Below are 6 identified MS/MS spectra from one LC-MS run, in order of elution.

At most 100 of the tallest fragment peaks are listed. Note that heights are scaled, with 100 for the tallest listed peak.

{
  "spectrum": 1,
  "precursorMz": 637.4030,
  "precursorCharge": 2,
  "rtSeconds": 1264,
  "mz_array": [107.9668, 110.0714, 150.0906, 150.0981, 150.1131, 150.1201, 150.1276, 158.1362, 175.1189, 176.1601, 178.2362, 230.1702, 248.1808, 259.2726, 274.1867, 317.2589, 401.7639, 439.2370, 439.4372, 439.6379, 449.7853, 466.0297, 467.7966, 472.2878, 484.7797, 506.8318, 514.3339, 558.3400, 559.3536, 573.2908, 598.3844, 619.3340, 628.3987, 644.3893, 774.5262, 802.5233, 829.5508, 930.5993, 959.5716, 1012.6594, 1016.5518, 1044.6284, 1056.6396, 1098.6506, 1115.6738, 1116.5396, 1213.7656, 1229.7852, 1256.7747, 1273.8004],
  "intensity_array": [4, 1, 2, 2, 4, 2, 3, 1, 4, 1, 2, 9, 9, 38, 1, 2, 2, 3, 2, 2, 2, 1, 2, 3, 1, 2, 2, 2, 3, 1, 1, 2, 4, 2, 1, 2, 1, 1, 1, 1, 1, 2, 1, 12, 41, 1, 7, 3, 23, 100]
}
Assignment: [TMT6plex]-NTK[TMT6plex]PLSR (90%)
Modifications: a TMT 6/10/11-plex tag on the N-terminus and a TMT 6/10/11-plex tag on K3
Precursor mass error: -0.4 ppm
Cleavages seen: 5 of 6
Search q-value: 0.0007
Precursor neutral mass: 1272.791 Da
Ions assigned: 175.1189 is y1+ | 230.1702 is cleaved tag | 472.2878 is y4+ | 506.8318 is b5++ | 628.3987 is prec-H2O++ | 774.5262 is a3+ | 802.5233 is b3+ | 829.5508 is y5+ | 930.5993 is y6+ | 1012.6594 is b5+ | 1273.8004 is prec+

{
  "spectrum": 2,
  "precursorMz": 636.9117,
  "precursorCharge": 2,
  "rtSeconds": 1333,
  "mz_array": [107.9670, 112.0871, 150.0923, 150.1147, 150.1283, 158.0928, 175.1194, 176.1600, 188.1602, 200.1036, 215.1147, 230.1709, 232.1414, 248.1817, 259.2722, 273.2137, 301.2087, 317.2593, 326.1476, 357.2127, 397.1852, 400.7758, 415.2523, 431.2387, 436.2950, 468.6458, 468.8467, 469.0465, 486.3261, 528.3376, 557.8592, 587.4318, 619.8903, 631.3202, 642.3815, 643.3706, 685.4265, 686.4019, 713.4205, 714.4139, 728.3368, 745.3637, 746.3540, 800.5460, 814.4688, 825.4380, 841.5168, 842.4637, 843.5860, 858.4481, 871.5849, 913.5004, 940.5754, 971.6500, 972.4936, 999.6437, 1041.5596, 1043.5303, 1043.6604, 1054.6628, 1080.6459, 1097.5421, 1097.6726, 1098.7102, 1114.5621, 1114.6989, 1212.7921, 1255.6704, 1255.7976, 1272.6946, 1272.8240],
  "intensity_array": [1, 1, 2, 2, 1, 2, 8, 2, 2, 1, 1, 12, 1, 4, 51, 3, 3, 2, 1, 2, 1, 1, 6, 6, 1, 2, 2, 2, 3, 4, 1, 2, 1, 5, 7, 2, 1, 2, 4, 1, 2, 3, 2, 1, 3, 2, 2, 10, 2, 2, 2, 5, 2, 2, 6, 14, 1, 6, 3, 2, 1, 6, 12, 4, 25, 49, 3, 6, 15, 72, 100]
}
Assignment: [TMT6plex]-K[TMT6plex]VNAQVR (90%)
Modifications: a TMT 6/10/11-plex tag on the N-terminus and a TMT 6/10/11-plex tag on K1
Precursor mass error: +0.7 ppm
Cleavages seen: 5 of 6
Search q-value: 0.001
Precursor neutral mass: 1271.809 Da
Ions assigned: 112.0871 is immonium R-NH3 | 158.0928 is y1-NH3+ | 175.1194 is y1+ | 230.1709 is cleaved tag | 436.2950 is b4++ | 587.4318 is b1+ | 686.4019 is y6+ | 800.5460 is b3+ | 843.5860 is a4+ | 871.5849 is b4+ | 971.6500 is a5+ | 999.6437 is b5+ | 1098.7102 is b6+ | 1272.8240 is prec+
Probably mixed in: [TMT6plex]-ANLNAEAQGR/2 at m/z 636.85, with 232.1414 is y2+ | 415.2523 is b2+ | 431.2387 is y4+ | 528.3376 is b3+ | 631.3202 is y6+ | 642.3815 is b4+ | 713.4205 is b5+ | 745.3637 is y7+ | 842.4637 is b6+ | 858.4481 is y8+ | 913.5004 is b7+ | 972.4936 is y9+ | 1041.5596 is b8+

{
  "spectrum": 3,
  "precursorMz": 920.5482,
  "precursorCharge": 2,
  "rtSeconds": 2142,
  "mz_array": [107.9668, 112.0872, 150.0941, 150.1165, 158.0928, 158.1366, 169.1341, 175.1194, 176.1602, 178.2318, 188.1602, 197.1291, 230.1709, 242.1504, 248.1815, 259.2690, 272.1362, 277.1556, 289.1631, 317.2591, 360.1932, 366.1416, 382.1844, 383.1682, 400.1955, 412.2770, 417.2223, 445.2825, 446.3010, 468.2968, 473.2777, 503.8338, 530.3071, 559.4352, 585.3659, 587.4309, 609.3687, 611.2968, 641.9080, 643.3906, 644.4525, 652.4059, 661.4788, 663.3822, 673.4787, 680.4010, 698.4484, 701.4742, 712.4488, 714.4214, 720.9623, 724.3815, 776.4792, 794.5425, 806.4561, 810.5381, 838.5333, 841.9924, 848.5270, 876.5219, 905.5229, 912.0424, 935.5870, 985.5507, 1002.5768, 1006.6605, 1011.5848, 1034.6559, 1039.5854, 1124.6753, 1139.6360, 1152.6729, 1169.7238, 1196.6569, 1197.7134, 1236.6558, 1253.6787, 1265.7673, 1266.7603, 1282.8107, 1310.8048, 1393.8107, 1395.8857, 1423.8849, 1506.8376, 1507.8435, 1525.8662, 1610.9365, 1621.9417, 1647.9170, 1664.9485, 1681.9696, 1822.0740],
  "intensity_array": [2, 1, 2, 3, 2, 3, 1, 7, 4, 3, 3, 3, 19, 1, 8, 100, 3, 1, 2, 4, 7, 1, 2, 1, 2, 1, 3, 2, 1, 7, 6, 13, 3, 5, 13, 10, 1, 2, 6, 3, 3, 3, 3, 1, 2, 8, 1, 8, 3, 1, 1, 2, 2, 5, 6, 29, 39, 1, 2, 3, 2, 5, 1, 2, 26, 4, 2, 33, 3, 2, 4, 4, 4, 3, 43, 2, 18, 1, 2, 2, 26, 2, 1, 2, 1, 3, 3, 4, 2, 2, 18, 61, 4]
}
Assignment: [TMT6plex]-K[TMT6plex]GGHPVYLIQNR (99%)
Modifications: a TMT 6/10/11-plex tag on the N-terminus and a TMT 6/10/11-plex tag on K1
Precursor mass error: -3.6 ppm
Cleavages seen: 11 of 11
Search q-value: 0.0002
Precursor neutral mass: 1839.082 Da
Ions assigned: 112.0872 is immonium R-NH3 | 158.0928 is y1-NH3+ | 169.1341 is internal-PV-CO | 175.1194 is y1+ | 197.1291 is internal-PV | 230.1709 is cleaved tag | 242.1504 is internal-IQ | 272.1362 is y2-NH3+ | 277.1556 is internal-YL | 289.1631 is y2+ | 360.1932 is internal-PVY | 400.1955 is y3-NH3+ | 417.2223 is y3+ | 473.2777 is internal-PVYL | 530.3071 is y4+ | 559.4352 is a1+ | 587.4309 is b1+ | 643.3906 is y5+ | 644.4525 is b2+ | 673.4787 is a3+ | 701.4742 is b3+ | 712.4488 is b9++ | 714.4214 is internal-PVYLIQ | 776.4792 is b10++ | 806.4561 is y6+ | 810.5381 is a4+ | 838.5333 is b4+ | 905.5229 is y7+ | 912.0424 is prec-NH3++ | 935.5870 is b5+ | 985.5507 is y8-NH3+ | 1002.5768 is y8+ | 1006.6605 is a6+ | 1034.6559 is b6+ | 1139.6360 is y9+ | 1169.7238 is a7+ | 1196.6569 is y10+ | 1197.7134 is b7+ | 1236.6558 is y11-NH3+ | 1253.6787 is y11+ | 1282.8107 is a8+ | 1310.8048 is b8+ | 1395.8857 is a9+ | 1423.8849 is b9+

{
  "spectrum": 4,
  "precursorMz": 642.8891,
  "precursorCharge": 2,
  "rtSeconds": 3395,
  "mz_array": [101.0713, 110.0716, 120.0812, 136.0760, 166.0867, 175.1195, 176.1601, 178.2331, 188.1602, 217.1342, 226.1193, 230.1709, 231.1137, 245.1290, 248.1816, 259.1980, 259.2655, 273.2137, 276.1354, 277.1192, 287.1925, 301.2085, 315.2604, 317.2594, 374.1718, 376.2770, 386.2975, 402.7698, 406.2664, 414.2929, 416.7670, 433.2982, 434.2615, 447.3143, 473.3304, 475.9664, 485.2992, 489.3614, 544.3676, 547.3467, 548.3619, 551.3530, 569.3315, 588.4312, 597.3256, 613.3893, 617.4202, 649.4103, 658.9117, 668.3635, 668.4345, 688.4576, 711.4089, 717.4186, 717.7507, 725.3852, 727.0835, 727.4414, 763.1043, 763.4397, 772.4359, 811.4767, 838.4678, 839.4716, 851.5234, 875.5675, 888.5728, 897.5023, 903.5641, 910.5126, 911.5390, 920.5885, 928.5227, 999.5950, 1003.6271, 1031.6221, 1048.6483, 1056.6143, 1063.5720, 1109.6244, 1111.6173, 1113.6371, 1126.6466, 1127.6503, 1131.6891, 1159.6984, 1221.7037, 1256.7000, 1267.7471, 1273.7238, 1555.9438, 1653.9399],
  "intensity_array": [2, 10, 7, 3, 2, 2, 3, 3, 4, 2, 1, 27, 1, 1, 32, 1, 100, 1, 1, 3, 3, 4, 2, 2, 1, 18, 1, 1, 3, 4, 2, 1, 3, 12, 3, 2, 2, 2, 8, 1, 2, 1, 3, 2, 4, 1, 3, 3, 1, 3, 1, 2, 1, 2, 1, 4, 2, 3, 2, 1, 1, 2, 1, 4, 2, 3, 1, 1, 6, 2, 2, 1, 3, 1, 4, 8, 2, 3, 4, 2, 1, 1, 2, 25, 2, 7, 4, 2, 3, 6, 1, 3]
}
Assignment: [TMT6plex]-GFYAGIAK[TMT6plex] (99%)
Modifications: a TMT 6/10/11-plex tag on the N-terminus and a TMT 6/10/11-plex tag on K8
Precursor mass error: -0.5 ppm
Cleavages seen: 7 of 7
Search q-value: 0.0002
Precursor neutral mass: 1283.764 Da
Ions assigned: 120.0812 is immonium F | 136.0760 is immonium Y | 230.1709 is cleaved tag | 259.1980 is a1+ | 287.1925 is b1+ | 376.2770 is y1+ | 406.2664 is a2+ | 434.2615 is b2+ | 447.3143 is y2+ | 569.3315 is a3+ | 597.3256 is b3+ | 617.4202 is y4+ | 668.3635 is b4+ | 688.4576 is y5+ | 725.3852 is b5+ | 838.4678 is b6+ | 851.5234 is y6+

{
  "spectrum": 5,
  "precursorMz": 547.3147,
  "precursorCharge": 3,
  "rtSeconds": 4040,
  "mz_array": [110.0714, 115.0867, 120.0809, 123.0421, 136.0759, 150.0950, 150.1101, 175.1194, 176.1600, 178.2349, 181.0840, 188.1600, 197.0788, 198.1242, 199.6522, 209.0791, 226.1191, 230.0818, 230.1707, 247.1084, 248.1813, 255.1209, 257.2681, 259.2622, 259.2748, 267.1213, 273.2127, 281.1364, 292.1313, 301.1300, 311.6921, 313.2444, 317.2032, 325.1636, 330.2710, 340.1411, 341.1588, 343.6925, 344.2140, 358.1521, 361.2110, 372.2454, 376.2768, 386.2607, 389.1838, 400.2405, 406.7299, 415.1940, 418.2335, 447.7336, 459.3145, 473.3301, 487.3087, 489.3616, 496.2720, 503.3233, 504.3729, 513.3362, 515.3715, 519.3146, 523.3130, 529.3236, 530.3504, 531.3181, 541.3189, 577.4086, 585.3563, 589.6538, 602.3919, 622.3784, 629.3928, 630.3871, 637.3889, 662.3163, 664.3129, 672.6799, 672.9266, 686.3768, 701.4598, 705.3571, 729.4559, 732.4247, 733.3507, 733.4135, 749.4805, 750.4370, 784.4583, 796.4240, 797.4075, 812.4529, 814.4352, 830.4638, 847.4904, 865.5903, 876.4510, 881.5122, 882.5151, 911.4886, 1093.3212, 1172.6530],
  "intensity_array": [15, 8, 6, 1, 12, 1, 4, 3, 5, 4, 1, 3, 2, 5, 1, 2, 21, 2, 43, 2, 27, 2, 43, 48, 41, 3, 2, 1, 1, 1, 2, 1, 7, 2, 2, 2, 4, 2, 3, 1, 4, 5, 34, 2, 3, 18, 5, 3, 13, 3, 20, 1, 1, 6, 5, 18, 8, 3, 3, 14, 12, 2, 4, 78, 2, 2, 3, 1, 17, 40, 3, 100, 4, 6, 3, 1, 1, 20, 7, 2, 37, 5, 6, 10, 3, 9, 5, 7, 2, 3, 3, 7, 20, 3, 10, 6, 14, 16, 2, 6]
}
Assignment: [TMT6plex]-MGLVVPQYM[Oxidation]K[TMT6plex] (99%)
Modifications: a TMT 6/10/11-plex tag on the N-terminus, oxidation on M9 and a TMT 6/10/11-plex tag on K10
Precursor mass error: -1.2 ppm
Cleavages seen: 9 of 9
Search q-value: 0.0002
Precursor neutral mass: 1638.922 Da
Ions assigned: 136.0759 is immonium Y | 230.1707 is cleaved tag | 311.6921 is y3-CH4SO++ | 343.6925 is y3++ | 361.2110 is b1+ | 376.2768 is y1+ | 389.1838 is internal-PQY | 418.2335 is b2+ | 447.7336 is y5-NH3++ | 459.3145 is y2-CH4SO+ | 503.3233 is a3+ | 523.3130 is y2+ | 531.3181 is b3+ | 541.3189 is prec-H2O+++ | 602.3919 is a4+ | 622.3784 is y3-CH4SO+ | 630.3871 is b4+ | 686.3768 is y3+ | 701.4598 is a5+ | 729.4559 is b5+ | 750.4370 is y4-CH4SO+ | 796.4240 is y4-H2O+ | 797.4075 is y4-NH3+ | 814.4352 is y4+ | 847.4904 is y5-CH4SO+ | 911.4886 is y5+
Probably mixed in: [TMT6plex]-NC[Carbamidomethyl]TGAIVGYHPFGGFK[TMT6plex]/4 at m/z 546.54, with 637.3889 is y4+ | 662.3163 is b4+ | 733.3507 is b5+ | 784.4583 is y5+ | 881.5122 is y6+

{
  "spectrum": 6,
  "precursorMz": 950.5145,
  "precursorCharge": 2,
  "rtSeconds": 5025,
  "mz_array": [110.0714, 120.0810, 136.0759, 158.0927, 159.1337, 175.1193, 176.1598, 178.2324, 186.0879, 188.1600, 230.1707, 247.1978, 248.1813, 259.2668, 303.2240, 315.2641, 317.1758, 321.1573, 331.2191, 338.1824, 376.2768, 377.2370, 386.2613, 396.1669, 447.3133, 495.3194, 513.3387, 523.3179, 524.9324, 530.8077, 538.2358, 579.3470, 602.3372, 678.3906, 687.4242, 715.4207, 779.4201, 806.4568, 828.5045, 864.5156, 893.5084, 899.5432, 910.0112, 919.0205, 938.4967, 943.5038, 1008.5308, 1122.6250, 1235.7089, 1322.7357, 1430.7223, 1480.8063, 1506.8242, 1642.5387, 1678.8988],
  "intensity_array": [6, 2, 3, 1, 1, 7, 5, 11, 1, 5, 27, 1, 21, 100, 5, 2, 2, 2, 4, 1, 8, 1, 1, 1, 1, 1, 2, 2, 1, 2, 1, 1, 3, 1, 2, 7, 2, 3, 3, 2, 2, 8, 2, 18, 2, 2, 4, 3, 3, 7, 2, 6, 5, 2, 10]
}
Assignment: [TMT6plex]-TM[Oxidation]TSLLAMGAGALVYR (90%)
Modifications: a TMT 6/10/11-plex tag on the N-terminus and oxidation on M2
Precursor mass error: -0.9 ppm
Cleavages seen: 7 of 15
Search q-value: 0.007
Precursor neutral mass: 1899.014 Da
Ions assigned: 136.0759 is immonium Y | 158.0927 is y1-NH3+ | 175.1193 is y1+ | 230.1707 is cleaved tag | 303.2240 is a1+ | 321.1573 is y2-NH3+ | 331.2191 is b1+ | 338.1824 is y2+ | 602.3372 is b4-CH4SO+ | 678.3906 is y6+ | 715.4207 is b5-CH4SO+ | 779.4201 is b5+ | 806.4568 is y8+ | 828.5045 is b6-CH4SO+ | 899.5432 is b7-CH4SO+ | 1008.5308 is y10+

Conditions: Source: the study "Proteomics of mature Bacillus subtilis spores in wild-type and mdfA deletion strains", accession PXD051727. The sample is from Bacillus subtilis PY79. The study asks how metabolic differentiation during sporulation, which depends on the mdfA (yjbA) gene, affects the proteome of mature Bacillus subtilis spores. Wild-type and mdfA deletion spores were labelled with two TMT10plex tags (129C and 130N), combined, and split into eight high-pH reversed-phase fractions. The digestion used trypsin. The spectra were recorded on Orbitrap Fusion.